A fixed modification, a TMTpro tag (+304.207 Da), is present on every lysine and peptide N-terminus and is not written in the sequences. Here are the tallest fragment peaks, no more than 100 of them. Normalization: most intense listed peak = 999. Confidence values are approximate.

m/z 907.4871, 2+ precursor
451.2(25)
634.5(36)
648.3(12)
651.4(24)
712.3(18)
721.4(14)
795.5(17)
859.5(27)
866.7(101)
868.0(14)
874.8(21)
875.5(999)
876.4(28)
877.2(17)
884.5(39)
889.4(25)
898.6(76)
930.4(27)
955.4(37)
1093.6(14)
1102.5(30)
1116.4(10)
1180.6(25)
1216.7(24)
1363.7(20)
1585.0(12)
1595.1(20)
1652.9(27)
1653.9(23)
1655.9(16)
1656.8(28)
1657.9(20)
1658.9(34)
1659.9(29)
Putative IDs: {"SLESYAFNM[Oxidation]K": "99%"}
PTMs: oxidation on M9; Calculated mass: 1812.9577 Da; Bond coverage: 7 of 9; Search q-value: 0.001; Specificity: one end was not made by the enzyme; Stretches of unproven order: S1-E3
Peaks accounted for: y1 = 451.2, b3 = 634.5, y3 = 712.3, b4 = 721.4, y4 = 859.5, b5 = 884.5, precursor-H2O 2+ = 898.6, y5 = 930.4, b6 = 955.4, y6 = 1093.6, b7 = 1102.5, y7 = 1180.6, b8 = 1216.7, b9 = 1363.7

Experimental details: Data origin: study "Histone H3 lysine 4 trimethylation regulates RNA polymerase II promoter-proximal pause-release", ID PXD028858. Organism of origin: Mus musculus. Sample details: strain: E14 embryonic stem cells, DPY30-mAID; material: cells; extract: immunoprecipitate; mixed conditions: vehicle (DMSO) 0 h and auxin 8 h; anti-RNA polymerase II and IgG control pull-downs. Digestion was done with trypsin. Tandem mass spectra were obtained on Orbitrap Fusion Lumos by means of CID fragmentation. Low-resolution MS/MS; allow 0.5 m/z on fragment masses.